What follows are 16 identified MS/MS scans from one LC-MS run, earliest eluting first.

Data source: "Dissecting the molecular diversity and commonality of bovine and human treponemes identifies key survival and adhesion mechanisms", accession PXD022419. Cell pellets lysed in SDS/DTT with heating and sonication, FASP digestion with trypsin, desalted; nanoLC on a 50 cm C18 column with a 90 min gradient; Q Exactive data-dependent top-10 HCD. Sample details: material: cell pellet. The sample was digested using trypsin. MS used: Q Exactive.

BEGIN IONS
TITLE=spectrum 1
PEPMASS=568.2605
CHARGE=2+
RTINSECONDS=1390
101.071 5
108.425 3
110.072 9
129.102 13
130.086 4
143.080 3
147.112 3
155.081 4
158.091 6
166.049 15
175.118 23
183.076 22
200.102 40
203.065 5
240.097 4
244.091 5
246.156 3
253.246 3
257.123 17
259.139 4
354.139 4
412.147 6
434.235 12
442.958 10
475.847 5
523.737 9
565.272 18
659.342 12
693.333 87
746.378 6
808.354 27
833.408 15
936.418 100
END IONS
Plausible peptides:
  AQGADGAMSATR 99%
Interpreted peaks: 101.071 (Imm-Q), 158.091 (y1-NH3), 175.118 (y1), 183.076 (b2-NH3), 200.102 (b2), 240.097 (b3-NH3), 244.091 (internal GAD), 257.123 (b3), 259.139 (y2-NH3), 434.235 (y4), 523.737 (y11-H2O^2), 565.272 (y5), 693.333 (y7), 808.354 (y8), 936.418 (y10)

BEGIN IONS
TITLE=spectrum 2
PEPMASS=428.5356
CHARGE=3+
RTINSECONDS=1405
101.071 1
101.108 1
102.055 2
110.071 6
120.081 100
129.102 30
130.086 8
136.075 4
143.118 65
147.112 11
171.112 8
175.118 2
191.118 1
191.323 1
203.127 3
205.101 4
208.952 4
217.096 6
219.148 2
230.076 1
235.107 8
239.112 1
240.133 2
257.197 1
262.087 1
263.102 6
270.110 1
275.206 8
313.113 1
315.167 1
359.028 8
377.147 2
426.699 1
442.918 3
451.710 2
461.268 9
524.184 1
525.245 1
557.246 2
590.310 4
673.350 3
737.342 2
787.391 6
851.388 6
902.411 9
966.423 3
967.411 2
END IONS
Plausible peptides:
  AVFDNM[Oxidation]EGEKK 99%
Interpreted peaks: 101.108 (Imm-K), 102.055 (Imm-E), 120.081 (Imm-F), 129.102 (y1-H2O), 130.086 (y1-NH3), 143.118 (a2), 147.112 (y1), 171.112 (b2), 230.076 (internal DN), 235.107 (internal FD-CO), 257.197 (y2-H2O), 263.102 (internal FD), 275.206 (y2), 315.167 (internal GEK), 461.268 (y4), 525.245 (y9-CH4SO^2), 557.246 (y9^2), 590.310 (y5), 673.350 (y6-CH4SO), 737.342 (y6), 787.391 (y7-CH4SO), 851.388 (y7), 902.411 (y8-CH4SO), 966.423 (y8)

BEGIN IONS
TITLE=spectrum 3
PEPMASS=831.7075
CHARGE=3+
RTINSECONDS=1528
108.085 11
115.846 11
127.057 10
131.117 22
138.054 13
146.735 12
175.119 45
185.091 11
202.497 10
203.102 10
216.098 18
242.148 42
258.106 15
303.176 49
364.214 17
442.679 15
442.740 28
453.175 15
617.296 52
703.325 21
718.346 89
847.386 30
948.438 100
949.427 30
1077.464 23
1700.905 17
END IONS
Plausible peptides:
  LQNSGTAQENGTSQETETGGAEQR 90%
Interpreted peaks: 175.119 (y1), 216.098 (internal SQ), 242.148 (b2), 258.106 (internal QE), 303.176 (y2), 617.296 (y6), 718.346 (y7), 847.386 (y8), 948.438 (y9), 1077.464 (y10)

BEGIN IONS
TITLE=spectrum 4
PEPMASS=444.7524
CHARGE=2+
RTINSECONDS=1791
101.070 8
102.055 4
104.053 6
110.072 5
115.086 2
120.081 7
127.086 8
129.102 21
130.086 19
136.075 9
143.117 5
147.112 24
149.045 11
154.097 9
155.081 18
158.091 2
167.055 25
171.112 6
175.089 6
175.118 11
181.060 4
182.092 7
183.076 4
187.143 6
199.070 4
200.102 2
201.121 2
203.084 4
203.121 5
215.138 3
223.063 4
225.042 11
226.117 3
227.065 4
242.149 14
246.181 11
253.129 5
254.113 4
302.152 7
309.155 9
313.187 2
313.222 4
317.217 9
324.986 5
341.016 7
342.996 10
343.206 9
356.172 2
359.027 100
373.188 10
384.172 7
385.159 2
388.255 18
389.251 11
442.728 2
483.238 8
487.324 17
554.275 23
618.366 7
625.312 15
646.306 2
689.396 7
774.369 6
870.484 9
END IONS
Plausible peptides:
  QAAMVAAVK 99%
Interpreted peaks: 101.070 (a1), 104.053 (Imm-M), 129.102 (y1-H2O), 130.086 (y1-NH3), 147.112 (y1), 182.092 (b2-H2O), 183.076 (b2-NH3), 200.102 (b2), 242.149 (internal VAA), 246.181 (y2), 253.129 (b3-H2O), 254.113 (b3-NH3), 302.152 (internal AMV), 317.217 (y3), 373.188 (internal AAMV), 384.172 (b4-H2O), 385.159 (b4-NH3), 388.255 (y4), 483.238 (b5-H2O), 487.324 (y5), 554.275 (b6-H2O), 618.366 (y6), 625.312 (b7-H2O), 689.396 (y7)

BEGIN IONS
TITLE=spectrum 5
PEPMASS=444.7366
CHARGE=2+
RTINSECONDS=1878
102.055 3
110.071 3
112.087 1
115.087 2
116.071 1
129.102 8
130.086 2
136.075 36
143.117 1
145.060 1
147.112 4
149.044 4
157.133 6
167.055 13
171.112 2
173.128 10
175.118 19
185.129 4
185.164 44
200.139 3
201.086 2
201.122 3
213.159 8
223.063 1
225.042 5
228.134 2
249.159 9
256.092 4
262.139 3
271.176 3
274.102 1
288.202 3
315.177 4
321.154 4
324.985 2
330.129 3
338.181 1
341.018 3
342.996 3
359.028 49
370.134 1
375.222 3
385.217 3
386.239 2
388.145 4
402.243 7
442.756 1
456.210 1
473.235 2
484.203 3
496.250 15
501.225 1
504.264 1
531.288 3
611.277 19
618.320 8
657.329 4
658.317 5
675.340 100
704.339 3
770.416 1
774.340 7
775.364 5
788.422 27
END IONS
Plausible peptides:
  LAAEELDK 90%
Interpreted peaks: 102.055 (Imm-E), 129.102 (y1-H2O), 130.086 (y1-NH3), 147.112 (y1), 157.133 (a2), 185.129 (b2), 262.139 (y2), 375.222 (y3), 504.264 (y4), 704.339 (y6)
Likely interfering peptide: VLGSENIR (2+, m/z 444.25): 175.118 (y1), 213.159 (b2), 288.202 (y2), 402.243 (y3), 531.288 (y4), 618.320 (y5), 675.340 (y6), 788.422 (y7)

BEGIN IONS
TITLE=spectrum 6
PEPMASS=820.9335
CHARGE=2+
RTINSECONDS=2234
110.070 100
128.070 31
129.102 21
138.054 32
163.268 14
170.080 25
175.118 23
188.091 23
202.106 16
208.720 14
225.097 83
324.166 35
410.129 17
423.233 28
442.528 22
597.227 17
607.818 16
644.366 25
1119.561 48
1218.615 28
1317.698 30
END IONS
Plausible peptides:
  HSVVVTATSDTSPLAR 90%
Interpreted peaks: 110.070 (Imm-H), 175.118 (y1), 225.097 (b2), 324.166 (b3), 423.233 (b4), 644.366 (y6), 1119.561 (y11), 1317.698 (y13)

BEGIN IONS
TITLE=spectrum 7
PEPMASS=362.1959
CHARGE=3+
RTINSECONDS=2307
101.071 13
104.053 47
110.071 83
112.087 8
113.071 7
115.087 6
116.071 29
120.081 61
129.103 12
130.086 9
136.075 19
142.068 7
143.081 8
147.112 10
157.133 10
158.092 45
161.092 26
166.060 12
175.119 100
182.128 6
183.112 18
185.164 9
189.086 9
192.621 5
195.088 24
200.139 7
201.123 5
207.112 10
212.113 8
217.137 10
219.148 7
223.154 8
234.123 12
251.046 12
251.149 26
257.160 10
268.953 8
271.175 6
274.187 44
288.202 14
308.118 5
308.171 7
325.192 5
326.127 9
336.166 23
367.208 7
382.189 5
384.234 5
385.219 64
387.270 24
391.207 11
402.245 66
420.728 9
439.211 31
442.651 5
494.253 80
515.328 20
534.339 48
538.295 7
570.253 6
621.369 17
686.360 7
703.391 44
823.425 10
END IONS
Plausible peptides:
  MLHGMIQVR 99%
Interpreted peaks: 101.071 (Imm-Q), 104.053 (Imm-M), 110.071 (Imm-H), 112.087 (Imm-R-NH3), 158.092 (y1-NH3), 175.119 (y1), 195.088 (internal HG), 217.137 (a2), 223.154 (internal LH-CO), 251.149 (internal LH), 257.160 (y2-NH3), 274.187 (y2), 308.171 (internal LHG), 326.127 (internal HGM), 382.189 (b3), 384.234 (y3-H2O), 385.219 (y3-NH3), 402.245 (y3), 420.728 (y7^2), 439.211 (b4), 515.328 (y4), 570.253 (b5), 686.360 (y6-NH3), 703.391 (y6), 823.425 (y7-NH3)

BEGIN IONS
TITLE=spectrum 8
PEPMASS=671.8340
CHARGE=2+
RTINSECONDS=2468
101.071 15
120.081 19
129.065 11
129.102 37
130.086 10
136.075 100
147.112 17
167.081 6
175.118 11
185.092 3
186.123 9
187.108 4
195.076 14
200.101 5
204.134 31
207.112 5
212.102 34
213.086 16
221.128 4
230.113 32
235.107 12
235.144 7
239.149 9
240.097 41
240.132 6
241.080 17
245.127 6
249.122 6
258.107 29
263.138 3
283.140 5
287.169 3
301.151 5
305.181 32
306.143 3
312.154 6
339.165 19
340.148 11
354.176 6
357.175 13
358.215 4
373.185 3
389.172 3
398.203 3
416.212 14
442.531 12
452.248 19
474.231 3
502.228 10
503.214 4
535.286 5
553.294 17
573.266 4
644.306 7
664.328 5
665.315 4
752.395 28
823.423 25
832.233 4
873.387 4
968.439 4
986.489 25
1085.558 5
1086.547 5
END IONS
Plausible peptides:
  QEVYAAQTFTGK 99%
Interpreted peaks: 101.071 (a1), 120.081 (Imm-F), 129.102 (y1-H2O), 130.086 (y1-NH3), 136.075 (Imm-Y), 147.112 (y1), 186.123 (y2-H2O), 187.108 (y2-NH3), 200.101 (internal AQ), 204.134 (y2), 207.112 (internal YA-CO), 221.128 (internal TF-CO), 230.113 (a2), 235.107 (internal YA), 235.144 (internal VY-CO), 240.097 (b2-H2O), 241.080 (b2-NH3), 249.122 (internal TF), 258.107 (b2), 263.138 (internal VY), 283.140 (internal AQT-H2O), 287.169 (y3-H2O), 301.151 (internal AQT), 305.181 (y3), 306.143 (internal YAA), 339.165 (b3-H2O), 340.148 (b3-NH3), 357.175 (b3), 452.248 (y4), 502.228 (b4-H2O), 503.214 (b4-NH3), 535.286 (y5-H2O), 553.294 (y5), 573.266 (b5-H2O), 644.306 (b6-H2O), 664.328 (y6-NH3), 752.395 (y7), 823.423 (y8), 986.489 (y9), 1085.558 (y10)

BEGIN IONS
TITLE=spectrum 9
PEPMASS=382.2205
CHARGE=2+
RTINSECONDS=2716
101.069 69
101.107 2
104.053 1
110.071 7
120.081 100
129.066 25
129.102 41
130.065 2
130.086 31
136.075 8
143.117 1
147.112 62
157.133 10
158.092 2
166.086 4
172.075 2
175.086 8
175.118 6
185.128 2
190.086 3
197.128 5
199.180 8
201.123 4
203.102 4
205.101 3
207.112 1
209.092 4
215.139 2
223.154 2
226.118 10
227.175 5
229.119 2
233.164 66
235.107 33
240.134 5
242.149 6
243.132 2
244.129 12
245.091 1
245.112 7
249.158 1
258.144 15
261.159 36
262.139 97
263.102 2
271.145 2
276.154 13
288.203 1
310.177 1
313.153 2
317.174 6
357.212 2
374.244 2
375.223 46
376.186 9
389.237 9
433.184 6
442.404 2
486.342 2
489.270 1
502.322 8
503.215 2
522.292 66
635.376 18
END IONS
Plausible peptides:
  GALFLDK 99%
Interpreted peaks: 101.069 (a2), 101.107 (Imm-K), 120.081 (Imm-F), 129.066 (b2), 129.102 (y1-H2O), 130.086 (y1-NH3), 147.112 (y1), 157.133 (internal AL-CO), 185.128 (internal AL), 201.123 (internal LD-CO), 229.119 (internal LD), 233.164 (internal LF-CO), 242.149 (b3), 244.129 (y2-H2O), 245.112 (y2-NH3), 261.159 (internal LF), 262.139 (y2), 357.212 (y3-H2O), 374.244 (internal LFL), 375.223 (y3), 376.186 (internal FLD), 489.270 (internal LFLD), 522.292 (y4), 635.376 (y5)

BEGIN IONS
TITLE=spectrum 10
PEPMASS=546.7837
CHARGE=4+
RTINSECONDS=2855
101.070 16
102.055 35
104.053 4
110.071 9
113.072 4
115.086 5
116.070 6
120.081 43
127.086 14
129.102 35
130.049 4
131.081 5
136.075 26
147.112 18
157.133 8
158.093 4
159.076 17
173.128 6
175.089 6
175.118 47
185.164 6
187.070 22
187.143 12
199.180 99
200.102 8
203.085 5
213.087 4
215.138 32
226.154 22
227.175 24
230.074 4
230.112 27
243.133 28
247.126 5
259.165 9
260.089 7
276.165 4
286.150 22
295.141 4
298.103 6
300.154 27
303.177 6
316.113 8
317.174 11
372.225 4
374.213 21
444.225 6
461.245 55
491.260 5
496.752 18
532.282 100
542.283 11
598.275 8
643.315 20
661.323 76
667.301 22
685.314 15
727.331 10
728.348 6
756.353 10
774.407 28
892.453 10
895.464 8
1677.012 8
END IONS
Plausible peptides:
  IIEGELPKDEQSALEASAQR 90%
Interpreted peaks: 101.070 (Imm-Q), 102.055 (Imm-E), 131.081 (internal SA-CO), 158.093 (y1-NH3), 159.076 (internal SA), 175.118 (y1), 187.070 (internal EG), 199.180 (a2), 200.102 (internal AQ), 215.138 (internal IE-CO), 226.154 (internal PK), 227.175 (b2), 230.112 (internal ASA), 243.133 (internal IE), 286.150 (y2-NH3), 298.103 (internal EGE-H2O), 300.154 (internal IEG), 303.177 (y2), 316.113 (internal EGE), 374.213 (y3), 461.245 (y4), 532.282 (y5), 542.283 (b5), 643.315 (y6-H2O), 661.323 (y6), 685.314 (internal PKDEQS), 774.407 (y7)

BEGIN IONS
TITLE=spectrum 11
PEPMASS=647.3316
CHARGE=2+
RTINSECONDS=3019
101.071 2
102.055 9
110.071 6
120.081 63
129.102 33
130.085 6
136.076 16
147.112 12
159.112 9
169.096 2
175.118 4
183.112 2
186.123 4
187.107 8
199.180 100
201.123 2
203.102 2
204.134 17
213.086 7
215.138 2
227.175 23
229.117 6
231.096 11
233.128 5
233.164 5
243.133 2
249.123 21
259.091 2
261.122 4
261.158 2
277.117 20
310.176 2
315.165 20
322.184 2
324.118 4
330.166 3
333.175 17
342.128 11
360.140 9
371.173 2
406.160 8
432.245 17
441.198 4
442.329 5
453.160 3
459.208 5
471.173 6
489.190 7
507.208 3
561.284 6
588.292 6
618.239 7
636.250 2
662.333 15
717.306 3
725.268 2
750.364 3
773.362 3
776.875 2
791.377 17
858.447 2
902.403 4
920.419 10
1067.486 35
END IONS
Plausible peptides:
  LIFEETEVEGK 99%
Interpreted peaks: 102.055 (Imm-E), 120.081 (Imm-F), 129.102 (y1-H2O), 130.085 (y1-NH3), 147.112 (y1), 186.123 (y2-H2O), 187.107 (y2-NH3), 199.180 (a2), 201.123 (internal EV-CO), 203.102 (internal ET-CO), 204.134 (y2), 213.086 (internal ET-H2O), 227.175 (b2), 229.117 (internal EV), 231.096 (internal ET), 233.164 (internal IF-CO), 249.123 (internal FE-CO), 259.091 (internal EE), 261.158 (internal IF), 277.117 (internal FE), 315.165 (y3-H2O), 330.166 (internal TEV), 333.175 (y3), 342.128 (internal EET-H2O), 360.140 (internal EET), 406.160 (internal FEE), 432.245 (y4), 459.208 (internal ETEV), 507.208 (internal FEET), 561.284 (y5), 662.333 (y6), 773.362 (y7-H2O), 791.377 (y7), 902.403 (y8-H2O), 920.419 (y8), 1067.486 (y9)

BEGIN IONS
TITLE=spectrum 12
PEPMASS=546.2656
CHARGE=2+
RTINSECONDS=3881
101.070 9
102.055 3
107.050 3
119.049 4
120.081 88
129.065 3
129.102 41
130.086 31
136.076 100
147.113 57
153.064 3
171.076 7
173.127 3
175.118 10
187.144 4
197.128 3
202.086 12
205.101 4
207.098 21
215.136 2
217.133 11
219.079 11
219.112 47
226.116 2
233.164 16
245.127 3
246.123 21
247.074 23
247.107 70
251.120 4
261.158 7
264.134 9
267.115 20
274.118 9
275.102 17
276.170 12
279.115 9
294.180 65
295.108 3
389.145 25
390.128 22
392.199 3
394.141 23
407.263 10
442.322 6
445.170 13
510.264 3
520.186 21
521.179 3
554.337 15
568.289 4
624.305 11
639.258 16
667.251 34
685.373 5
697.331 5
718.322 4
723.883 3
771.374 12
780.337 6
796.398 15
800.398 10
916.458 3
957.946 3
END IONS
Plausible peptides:
  QYDMFIFK 99%
Interpreted peaks: 101.070 (a1), 120.081 (Imm-F), 129.102 (y1-H2O), 130.086 (y1-NH3), 136.076 (Imm-Y), 147.113 (y1), 219.079 (internal DM-CO), 233.164 (internal FI-CO), 247.074 (internal DM), 251.120 (internal MF-CO), 261.158 (internal FI), 264.134 (a2), 274.118 (b2-H2O), 275.102 (b2-NH3), 276.170 (y2-H2O), 279.115 (internal MF), 294.180 (y2), 389.145 (b3-H2O), 390.128 (b3-NH3), 392.199 (internal MFI), 394.141 (internal DMF), 407.263 (y3), 520.186 (b4-H2O), 554.337 (y4), 667.251 (b5-H2O), 685.373 (y5), 780.337 (b6-H2O), 800.398 (y6)

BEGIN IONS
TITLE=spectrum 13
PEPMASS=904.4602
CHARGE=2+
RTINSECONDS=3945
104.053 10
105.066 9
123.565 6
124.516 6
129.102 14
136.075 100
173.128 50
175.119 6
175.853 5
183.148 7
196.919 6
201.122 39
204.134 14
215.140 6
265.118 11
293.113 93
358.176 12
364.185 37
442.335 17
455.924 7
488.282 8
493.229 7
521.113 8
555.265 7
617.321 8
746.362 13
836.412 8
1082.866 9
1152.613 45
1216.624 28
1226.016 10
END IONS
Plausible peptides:
  SIYEVPLM[Oxidation]LEEGNLGK 99%
Interpreted peaks: 104.053 (Imm-M), 129.102 (y1-H2O), 136.075 (Imm-Y), 173.128 (a2), 201.122 (b2), 204.134 (y2), 265.118 (internal YE-CO), 293.113 (internal YE), 358.176 (internal PLM[Oxidation]), 364.185 (b3), 488.282 (y5), 493.229 (b4), 617.321 (y6), 746.362 (y7), 1216.624 (y11)

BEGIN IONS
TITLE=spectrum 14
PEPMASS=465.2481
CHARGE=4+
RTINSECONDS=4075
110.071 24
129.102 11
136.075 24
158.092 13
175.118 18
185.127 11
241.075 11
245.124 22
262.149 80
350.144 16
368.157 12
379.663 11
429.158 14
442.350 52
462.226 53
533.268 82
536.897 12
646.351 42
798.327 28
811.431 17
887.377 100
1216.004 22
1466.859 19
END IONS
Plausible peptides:
  ETHYLGDAIVLIAAESR 90%
Interpreted peaks: 110.071 (Imm-H), 136.075 (Imm-Y), 158.092 (y1-NH3), 175.118 (y1), 185.127 (internal AI), 245.124 (y2-NH3), 262.149 (y2), 350.144 (b3-H2O), 368.157 (b3), 462.226 (y4), 533.268 (y5), 646.351 (y6), 798.327 (b7-H2O), 887.377 (b8)

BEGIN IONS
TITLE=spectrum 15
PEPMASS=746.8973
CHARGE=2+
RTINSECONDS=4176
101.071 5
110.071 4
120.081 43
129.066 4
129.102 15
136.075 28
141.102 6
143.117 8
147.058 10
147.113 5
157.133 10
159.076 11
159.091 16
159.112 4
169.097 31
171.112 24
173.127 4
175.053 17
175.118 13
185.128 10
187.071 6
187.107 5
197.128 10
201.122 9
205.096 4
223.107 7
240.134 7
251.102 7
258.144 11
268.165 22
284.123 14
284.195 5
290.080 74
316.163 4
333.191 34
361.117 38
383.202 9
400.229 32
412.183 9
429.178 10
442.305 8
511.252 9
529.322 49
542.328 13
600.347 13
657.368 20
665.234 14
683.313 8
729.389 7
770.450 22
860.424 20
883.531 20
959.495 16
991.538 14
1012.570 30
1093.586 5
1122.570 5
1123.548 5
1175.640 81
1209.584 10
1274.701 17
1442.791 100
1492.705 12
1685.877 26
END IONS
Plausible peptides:
  IGLSYVMEAPVWK 99%
Interpreted peaks: 129.102 (y1-H2O), 136.075 (Imm-Y), 143.117 (a2), 147.113 (y1), 159.091 (Imm-W), 171.112 (b2), 240.134 (internal GLS-H2O), 258.144 (internal GLS), 268.165 (internal APV), 284.195 (b3), 316.163 (y2-NH3), 333.191 (y2), 429.178 (internal MEAP), 600.347 (y5), 729.389 (y6), 860.424 (y7), 959.495 (y8), 1122.570 (y9), 1209.584 (y10)

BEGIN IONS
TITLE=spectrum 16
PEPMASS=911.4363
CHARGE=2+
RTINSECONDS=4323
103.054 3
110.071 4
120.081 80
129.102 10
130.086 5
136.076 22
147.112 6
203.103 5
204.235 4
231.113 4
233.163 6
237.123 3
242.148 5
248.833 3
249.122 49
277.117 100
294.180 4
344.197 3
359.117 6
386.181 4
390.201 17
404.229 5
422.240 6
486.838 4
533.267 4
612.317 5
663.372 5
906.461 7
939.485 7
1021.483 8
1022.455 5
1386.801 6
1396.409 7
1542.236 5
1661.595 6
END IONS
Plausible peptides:
  FELFTYDNELQQFK 99%
Interpreted peaks: 120.081 (Imm-F), 129.102 (y1-H2O), 130.086 (y1-NH3), 136.076 (Imm-Y), 147.112 (y1), 242.148 (internal LQ), 249.122 (a2), 277.117 (b2), 294.180 (y2), 359.117 (internal DNE), 390.201 (b3), 404.229 (y3-H2O), 422.240 (y3), 533.267 (y4-NH3), 663.372 (y5), 906.461 (y7), 1021.483 (y8)